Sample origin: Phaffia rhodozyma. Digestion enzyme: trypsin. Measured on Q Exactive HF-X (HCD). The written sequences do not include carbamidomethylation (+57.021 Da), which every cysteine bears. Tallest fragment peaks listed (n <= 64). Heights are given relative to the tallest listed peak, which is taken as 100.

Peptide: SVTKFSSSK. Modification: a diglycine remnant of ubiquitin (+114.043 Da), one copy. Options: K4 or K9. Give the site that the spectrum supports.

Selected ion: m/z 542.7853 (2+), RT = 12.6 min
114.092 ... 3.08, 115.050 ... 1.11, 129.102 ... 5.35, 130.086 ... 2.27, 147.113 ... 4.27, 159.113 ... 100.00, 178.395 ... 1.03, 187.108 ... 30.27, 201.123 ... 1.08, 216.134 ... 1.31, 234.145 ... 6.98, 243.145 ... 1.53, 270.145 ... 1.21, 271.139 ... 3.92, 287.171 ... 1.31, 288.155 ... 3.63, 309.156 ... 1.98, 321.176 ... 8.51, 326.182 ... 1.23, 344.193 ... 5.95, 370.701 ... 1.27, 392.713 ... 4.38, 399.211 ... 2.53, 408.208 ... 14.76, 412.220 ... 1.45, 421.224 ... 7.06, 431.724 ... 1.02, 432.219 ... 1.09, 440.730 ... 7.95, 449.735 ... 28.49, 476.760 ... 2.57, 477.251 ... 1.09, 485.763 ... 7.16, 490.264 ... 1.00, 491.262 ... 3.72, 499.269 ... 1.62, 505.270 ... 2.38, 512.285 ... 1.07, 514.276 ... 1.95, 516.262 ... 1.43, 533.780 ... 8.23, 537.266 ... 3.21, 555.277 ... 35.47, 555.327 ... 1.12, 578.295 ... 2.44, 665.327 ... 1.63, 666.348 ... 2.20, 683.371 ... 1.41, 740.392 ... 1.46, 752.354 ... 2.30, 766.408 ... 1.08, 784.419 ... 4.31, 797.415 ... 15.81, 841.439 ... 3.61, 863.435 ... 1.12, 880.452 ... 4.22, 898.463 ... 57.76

Checked against y3 at 321.176, y4 at 408.208 and y5 at 555.277: K4 fits, no fit for K9. The site is K4: SVTK[GG]FSSSK.

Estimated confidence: 99%
Matched peaks:
129.102,y1-H2O
130.086,y1-NH3
147.113,y1
159.113,a2
187.108,b2
201.123,int VT
216.134,y2-H2O
234.145,y2
270.145,b3-H2O
288.155,b3
321.176,y3
326.182,int TK[GG]-H2O
344.193,int TK[GG]
399.211,y6(2+)
408.208,y4
440.730,y7-H2O(2+)
449.735,y7(2+)
490.264,y8-H2O(2+)
491.262,int TK[GG]F
499.269,y8(2+)
512.285,b4-H2O
533.780,prec-H2O(2+)
537.266,y5-H2O
555.277,y5
578.295,int TK[GG]FS
797.415,y6
880.452,y7-H2O
898.463,y7